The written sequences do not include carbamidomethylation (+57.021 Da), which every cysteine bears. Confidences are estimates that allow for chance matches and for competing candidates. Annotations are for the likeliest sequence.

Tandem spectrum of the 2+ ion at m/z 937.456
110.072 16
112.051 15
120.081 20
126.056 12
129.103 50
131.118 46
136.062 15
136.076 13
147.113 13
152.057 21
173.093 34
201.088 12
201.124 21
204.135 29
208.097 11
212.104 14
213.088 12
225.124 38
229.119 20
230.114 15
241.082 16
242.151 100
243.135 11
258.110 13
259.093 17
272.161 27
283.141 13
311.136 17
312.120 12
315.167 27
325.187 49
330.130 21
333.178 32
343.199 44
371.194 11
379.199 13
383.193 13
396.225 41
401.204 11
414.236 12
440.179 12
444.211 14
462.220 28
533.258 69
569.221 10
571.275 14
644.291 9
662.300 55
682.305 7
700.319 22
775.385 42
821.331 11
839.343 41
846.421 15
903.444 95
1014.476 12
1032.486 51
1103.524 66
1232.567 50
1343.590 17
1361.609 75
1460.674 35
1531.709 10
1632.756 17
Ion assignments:
m/z 129.103: y1-H2O
m/z 147.113: y1
m/z 173.093: internal TA
m/z 201.088: internal EA
m/z 201.124: internal VE-CO
m/z 204.135: y2
m/z 212.104: internal QT-H2O
m/z 225.124: b2-NH3
m/z 229.119: internal VE
m/z 230.114: internal QT
m/z 241.082: internal EE-H2O
m/z 242.151: b2
m/z 243.135: internal LE
m/z 258.110: internal AEG
m/z 259.093: internal EE
m/z 272.161: internal TAV
m/z 312.120: internal EEA-H2O
m/z 315.167: y3-H2O
m/z 325.187: b3-H2O
m/z 330.130: internal EEA
m/z 333.178: y3
m/z 343.199: b3
m/z 371.194: internal EGAL
m/z 396.225: b4-H2O
m/z 401.204: internal TAVE
m/z 414.236: b4
m/z 444.211: y4-H2O
m/z 462.220: y4
m/z 533.258: y5
m/z 644.291: y6-H2O
m/z 662.300: y6
m/z 775.385: y7
m/z 846.421: y8
m/z 903.444: y9
m/z 1014.476: y10-H2O
m/z 1032.486: y10
m/z 1103.524: y11
m/z 1232.567: y12
m/z 1343.590: y13-H2O
m/z 1361.609: y13
m/z 1460.674: y14
m/z 1531.709: y15
m/z 1632.756: y16
Leading candidate: LQTAVEEAEGALEAEEGK
ID confidence: high, 99%
Modified residues: none | Calculated monoisotopic mass: 1872.8953 Da | Share of listed intensity explained: 79% | Bonds covered: 16 of 17 | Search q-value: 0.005 | Specificity: one end was not made by the enzyme

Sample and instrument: The sample was sourced from Exaiptasia diaphana. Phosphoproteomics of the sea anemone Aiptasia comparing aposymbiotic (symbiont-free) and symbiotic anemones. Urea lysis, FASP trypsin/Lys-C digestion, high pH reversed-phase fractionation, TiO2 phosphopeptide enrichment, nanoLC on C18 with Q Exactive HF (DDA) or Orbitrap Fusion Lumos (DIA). Sample details: material: whole anemones; extract: TiO2 phosphopeptide enrichment after high pH fractionation. The digestion used trypsin. These are deconvoluted peaks, so an ion of higher charge, the precursor included, can appear at its 1+ m/z.